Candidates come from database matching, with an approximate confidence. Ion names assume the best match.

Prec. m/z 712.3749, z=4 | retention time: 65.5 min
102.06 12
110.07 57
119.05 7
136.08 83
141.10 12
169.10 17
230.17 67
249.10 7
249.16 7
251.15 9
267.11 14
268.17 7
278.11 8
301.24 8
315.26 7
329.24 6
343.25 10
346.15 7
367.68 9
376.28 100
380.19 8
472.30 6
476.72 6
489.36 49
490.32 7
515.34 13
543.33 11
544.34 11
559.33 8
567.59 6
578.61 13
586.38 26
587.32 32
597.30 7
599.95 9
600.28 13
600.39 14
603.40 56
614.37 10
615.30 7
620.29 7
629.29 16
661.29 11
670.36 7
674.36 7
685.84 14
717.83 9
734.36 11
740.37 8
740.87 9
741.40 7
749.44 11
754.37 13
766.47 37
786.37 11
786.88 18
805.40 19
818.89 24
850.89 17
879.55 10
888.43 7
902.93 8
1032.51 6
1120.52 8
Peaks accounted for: 376.28 [y1], 489.36 [y2], 603.40 [y3], 766.47 [y4], 879.55 [y5], 343.25 [b1], 472.30 [b2], 587.32 [b3], 734.36 [b4], 805.40 [b5], 661.29 [b9^2], 717.83 [b10^2], 786.37 [b11^2], 850.89 [b12^2], 567.59 [b12^3], 599.95 [b13^3], 586.38 [y3-NH3], 749.44 [y4-NH3], 670.36 [b4-CH4SO], 741.40 [b5-CH4SO], 888.43 [b6-CH4SO], 1120.52 [b8-CH4SO], 315.26 [a1], 559.33 [a3], 141.10 [internal PA-CO], 169.10 [internal PA], 249.10 [internal HE-H2O], 251.15 [internal HL], 267.11 [internal HE], 268.17 [internal PAV], 278.11 [internal YN], 380.19 [internal LHE], 102.06 [imm. E], 110.07 [imm. H], 136.08 [imm. Y], 230.17 [cleaved tag], 600.28 [b13^3+i]
Hits:
#1 (+229.16)-IEDM(+15.99)AM(+15.99)MTHLHEPAVLYNLK(+229.16) [85%]
#2 (+229.16)-IEDM(+15.99)AMM(+15.99)THLHEPAVLYNLK(+229.16) [10%]
The fragments leave the site open.
Formula: C120[13C]8H206N28[15N]2O36S3
Error: +4.3 ppm
Bonds covered: 15 of 19
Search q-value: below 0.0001
Order taken from the database: M6-H9, A14-V15

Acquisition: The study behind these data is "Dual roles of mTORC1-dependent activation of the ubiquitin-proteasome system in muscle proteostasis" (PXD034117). Organism(s): Mus musculus. Recorded for this sample: material: skeletal muscle. Enzymatic digestion was performed using trypsin. The mass spectrometer used for acquisition was Q Exactive HF.